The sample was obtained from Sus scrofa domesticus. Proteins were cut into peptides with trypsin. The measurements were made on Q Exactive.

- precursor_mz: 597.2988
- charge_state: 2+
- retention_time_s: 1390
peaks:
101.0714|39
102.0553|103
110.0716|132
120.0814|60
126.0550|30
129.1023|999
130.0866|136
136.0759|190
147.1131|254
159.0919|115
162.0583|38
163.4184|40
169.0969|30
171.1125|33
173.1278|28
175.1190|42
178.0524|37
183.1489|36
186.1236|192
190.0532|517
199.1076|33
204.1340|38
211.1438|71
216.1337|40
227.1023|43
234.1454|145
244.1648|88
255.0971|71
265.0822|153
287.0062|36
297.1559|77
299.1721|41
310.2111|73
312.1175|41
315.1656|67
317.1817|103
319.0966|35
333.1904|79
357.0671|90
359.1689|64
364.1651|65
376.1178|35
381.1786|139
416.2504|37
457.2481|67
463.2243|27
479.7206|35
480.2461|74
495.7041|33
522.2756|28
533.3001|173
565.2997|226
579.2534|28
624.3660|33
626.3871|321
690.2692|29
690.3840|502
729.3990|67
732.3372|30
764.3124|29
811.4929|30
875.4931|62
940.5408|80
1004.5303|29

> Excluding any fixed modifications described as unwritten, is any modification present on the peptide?
Yes. On the peptide: acetylation on the N-terminus, oxidation on M1 and oxidation on M8.

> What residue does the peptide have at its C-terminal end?
Lysine (K)

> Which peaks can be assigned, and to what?
147.11 (y1 +K), 234.15 (y2 +S), 381.18 (y3 +M(+15.99)), 480.25 (y4 +V), 690.38 (y6 +PL), 875.49 (y8 +GK), 1004.53 (y9 +E), 190.05 (b1 +(+42.01)-M(+15.99)), 319.10 (b2 +E), 376.12 (b3 +G), 129.10 (y1-H2O), 130.09 (y1-NH3), 216.13 (y2-H2O), 317.18 (y3-CH4SO), 416.25 (y4-CH4SO), 463.22 (y4-NH3), 626.39 (y6-CH4SO), 940.54 (y9-CH4SO), 255.10 (b2-CH4SO), 312.12 (b3-CH4SO), 162.06 (a1), 565.30 (precursor-CH4SO++), 297.16 (EGK-H2O internal), 310.21 (PLV internal), 315.17 (EGK internal), 457.25 (PLVM(+15.99) internal), 102.06 (immonium E)

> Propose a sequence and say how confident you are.
1. (+42.01)-M(+15.99)EGKPLVM(+15.99)SK - very strong, 99%